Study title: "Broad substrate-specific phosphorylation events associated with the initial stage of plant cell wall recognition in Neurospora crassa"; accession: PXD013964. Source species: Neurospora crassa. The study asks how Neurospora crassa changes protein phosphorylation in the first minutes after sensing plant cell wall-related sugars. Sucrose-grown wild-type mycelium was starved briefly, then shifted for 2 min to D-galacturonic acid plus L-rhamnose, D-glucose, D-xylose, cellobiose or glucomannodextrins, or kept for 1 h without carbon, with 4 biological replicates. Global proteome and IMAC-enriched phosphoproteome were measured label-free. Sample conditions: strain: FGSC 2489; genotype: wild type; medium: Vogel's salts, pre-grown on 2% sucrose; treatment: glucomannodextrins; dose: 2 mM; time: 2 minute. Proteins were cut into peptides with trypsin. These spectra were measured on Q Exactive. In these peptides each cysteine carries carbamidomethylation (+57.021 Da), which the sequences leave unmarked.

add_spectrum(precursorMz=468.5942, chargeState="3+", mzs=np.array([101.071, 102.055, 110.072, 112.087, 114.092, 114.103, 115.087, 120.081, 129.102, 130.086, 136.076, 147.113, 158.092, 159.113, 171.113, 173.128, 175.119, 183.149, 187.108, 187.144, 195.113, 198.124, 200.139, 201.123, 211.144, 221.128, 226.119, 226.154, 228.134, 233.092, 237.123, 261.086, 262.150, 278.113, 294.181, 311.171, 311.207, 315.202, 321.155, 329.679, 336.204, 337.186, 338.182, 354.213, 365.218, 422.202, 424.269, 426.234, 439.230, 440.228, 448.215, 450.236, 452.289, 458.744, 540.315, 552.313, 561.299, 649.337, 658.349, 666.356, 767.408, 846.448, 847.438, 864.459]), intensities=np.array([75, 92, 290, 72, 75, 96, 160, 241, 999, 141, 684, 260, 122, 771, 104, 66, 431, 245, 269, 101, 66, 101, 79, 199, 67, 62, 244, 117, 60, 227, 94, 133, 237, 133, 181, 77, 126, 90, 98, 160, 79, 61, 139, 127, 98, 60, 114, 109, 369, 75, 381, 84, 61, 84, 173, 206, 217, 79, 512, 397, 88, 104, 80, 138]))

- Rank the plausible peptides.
  * SVKPQPTNITYR (99%)

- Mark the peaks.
  101.071 immonium Q, 112.087 immonium R-NH3, 136.076 immonium Y, 158.092 y_1-NH3, 159.113 a_2, 175.119 y_1, 187.108 b_2, 262.150 b_5-NH3^2, 315.202 b_3, 321.155 y_2-NH3, 338.182 y_2, 354.213 int(KPQ), 422.202 y_3-NH3, 426.234 int(PTNI), 439.230 y_3, 540.315 b_5, 552.313 y_4, 649.337 y_5-NH3, 666.356 y_5, 767.408 y_6, 846.448 y_7-H2O, 847.438 y_7-NH3, 864.459 y_7

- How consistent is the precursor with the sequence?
  Calculated m/z: 468.5929; error: +2.8 ppm.